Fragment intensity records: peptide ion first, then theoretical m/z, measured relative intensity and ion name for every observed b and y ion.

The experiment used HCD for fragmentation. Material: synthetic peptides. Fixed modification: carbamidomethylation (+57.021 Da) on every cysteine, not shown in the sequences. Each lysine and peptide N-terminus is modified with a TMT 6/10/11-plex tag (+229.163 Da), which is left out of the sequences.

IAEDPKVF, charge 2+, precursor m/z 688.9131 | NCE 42
343.254	529	b1
414.291	280	b2
543.334	280	b3
556.839	120	b6^2
606.374	20	b7^2
622.413	90	y3
658.361	999	b4
719.465	939	y4
755.414	20	b5
834.492	30	y5
963.535	10	y6
1034.572	40	y7

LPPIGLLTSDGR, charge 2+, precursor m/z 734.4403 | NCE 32
175.119	20	y1
232.140	310	y2
343.254	819	b1
440.307	30	b2
514.790	40	y10^2
535.247	20	y5
563.317	669	y11^2
648.331	20	y6
650.444	20	b4
707.465	20	b5
818.437	50	y8
820.549	20	b6
931.521	20	y9
933.633	20	b7
1028.573	80	y10
1034.681	20	b8
1125.626	999	y11
1236.740	130	b10

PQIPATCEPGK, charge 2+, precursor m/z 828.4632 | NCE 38
327.223	10	b1
376.276	130	y1
433.297	40	y2
455.282	999	b2
530.350	769	y3
568.366	420	b3
659.393	50	y4
665.418	10	b4
736.456	40	b5
819.423	70	y5
837.503	30	b6
920.471	70	y6
991.508	30	y7
997.534	20	b7
1088.561	330	y8
1126.576	60	b8
1201.645	20	y9

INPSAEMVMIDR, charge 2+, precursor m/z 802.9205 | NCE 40
175.119	999	y1
290.146	90	y2
343.254	749	b1
403.230	50	y3
457.297	609	b2
534.270	100	y4
633.339	70	y5
641.382	80	b4
712.419	170	b5
764.379	220	y6
841.462	500	b6
893.422	60	y7
964.459	60	y8
972.502	390	b7
1051.491	120	y9
1071.571	230	b8
1148.544	629	y10
1202.611	90	b9
1262.587	480	y11
1430.722	120	b11

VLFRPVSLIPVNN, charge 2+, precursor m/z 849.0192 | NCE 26
133.061	10	y1
247.104	170	y2
329.239	90	b1
346.172	10	y3
442.323	60	b2
443.225	999	y4
556.309	40	y5
571.368	30	b8^2
589.391	20	b3
627.910	400	b9^2
676.437	100	b10^2
725.971	300	b11^2
745.492	40	b4
782.992	330	b12^2
941.613	20	b6
952.546	20	y9
1141.729	20	b8
1254.814	480	b9
1368.800	30	y12
1450.935	30	b11

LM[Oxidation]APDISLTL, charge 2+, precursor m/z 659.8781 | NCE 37
132.102	120	y1
233.150	619	y2
343.254	140	b1
346.234	10	y3
490.290	260	b2
561.327	829	b3
773.406	999	b5
886.491	250	b6
973.523	420	b7
1086.607	60	b8